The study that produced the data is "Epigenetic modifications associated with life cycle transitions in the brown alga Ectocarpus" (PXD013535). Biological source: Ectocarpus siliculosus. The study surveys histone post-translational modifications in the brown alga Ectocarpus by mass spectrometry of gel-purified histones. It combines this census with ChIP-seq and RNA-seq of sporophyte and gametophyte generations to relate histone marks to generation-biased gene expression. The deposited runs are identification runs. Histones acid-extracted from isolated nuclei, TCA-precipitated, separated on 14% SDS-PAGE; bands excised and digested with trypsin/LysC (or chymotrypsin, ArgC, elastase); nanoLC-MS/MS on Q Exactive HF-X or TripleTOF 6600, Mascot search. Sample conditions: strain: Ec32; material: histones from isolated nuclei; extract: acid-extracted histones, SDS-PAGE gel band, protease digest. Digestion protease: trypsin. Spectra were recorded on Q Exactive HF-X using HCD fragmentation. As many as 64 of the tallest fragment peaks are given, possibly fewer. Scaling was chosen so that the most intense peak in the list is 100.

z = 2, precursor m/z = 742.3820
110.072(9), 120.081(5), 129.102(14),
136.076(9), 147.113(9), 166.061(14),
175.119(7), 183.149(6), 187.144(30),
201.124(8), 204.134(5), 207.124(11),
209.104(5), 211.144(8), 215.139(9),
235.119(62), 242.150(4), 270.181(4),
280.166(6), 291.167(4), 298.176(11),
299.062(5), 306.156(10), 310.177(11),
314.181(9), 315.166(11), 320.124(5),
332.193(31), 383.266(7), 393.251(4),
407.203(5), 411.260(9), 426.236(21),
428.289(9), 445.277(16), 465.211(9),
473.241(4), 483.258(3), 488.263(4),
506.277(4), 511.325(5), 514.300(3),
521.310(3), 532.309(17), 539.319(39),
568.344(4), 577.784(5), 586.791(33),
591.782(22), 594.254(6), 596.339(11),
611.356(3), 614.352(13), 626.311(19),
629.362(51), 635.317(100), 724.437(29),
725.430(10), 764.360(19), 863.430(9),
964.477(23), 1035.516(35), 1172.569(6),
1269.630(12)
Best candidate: TIPHATVGIEC(+71.04)GSK
Estimated confidence: 0.90
Modified residues: propionamide on C11 | Molecular formula: C63H106N18O21S | Mass error: -0.4 ppm | Explained intensity: 42% | Protein match: Small ribosomal subunit protein uS5c (rps5, D1J736) | Neutral mass: 1482.749 Da | Residues the ladder does not order: T1-I2, G8-I9, G12-S13
Marked peaks: y1 147.11, y3 291.17, y4 465.21, y5 594.25, y7 764.36, y8 863.43, y9 964.48, y10 1035.52, y11 1172.57, y11^2+ 586.79, y12 1269.63, y12^2+ 635.32, b2 215.14, y1-H2O 129.10, y11-H2O^2+ 577.78, y12-H2O^2+ 626.31, a2 187.14, VGI internal 270.18, PHA internal 306.16, PHAT internal 407.20, Imm-H 110.07